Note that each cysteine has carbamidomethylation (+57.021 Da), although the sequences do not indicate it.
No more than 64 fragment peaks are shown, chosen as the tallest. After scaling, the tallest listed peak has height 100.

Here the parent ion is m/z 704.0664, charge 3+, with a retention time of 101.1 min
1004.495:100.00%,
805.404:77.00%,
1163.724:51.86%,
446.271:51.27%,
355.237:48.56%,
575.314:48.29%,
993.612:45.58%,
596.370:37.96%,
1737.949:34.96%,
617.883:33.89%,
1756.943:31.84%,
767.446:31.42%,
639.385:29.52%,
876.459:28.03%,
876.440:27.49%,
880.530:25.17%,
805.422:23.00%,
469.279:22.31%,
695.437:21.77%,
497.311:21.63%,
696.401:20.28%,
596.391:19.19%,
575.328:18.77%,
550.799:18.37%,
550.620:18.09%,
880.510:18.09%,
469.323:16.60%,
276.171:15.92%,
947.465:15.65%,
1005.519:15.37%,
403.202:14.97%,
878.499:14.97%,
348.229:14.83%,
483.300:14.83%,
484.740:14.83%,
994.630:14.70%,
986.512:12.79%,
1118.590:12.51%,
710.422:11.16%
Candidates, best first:
#1 VAAIIGAVAGGLLGAATEEGLTR: 99%
PTMs: none; Formula: C92H160N26O30; Mass error: -0.9 ppm; Share of listed intensity explained: 58%; Bond coverage: 12 of 22; Order not fixed by the main ion series: V1-I4, I5-A7, A9-G11, T17-E18, G20-L21, T22-R23
Fragment matches: 276.17 -> y2; 355.24 -> b4; 403.20 -> y7^2+; 446.27 -> y4; 575.31 -> y5; 596.37 -> b7; 695.44 -> b8; 805.40 -> y7; 876.44 -> y8; 878.50 -> y19^2+; 880.53 -> b11; 947.47 -> y9; 993.61 -> b12; 1004.50 -> y10; 1163.72 -> b14; 1737.95 -> y19-H2O

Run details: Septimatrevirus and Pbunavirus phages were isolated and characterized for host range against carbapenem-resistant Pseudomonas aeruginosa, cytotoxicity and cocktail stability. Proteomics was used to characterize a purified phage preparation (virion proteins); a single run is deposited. Protein digestion was performed with trypsin. Instrument used: timsTOF HT.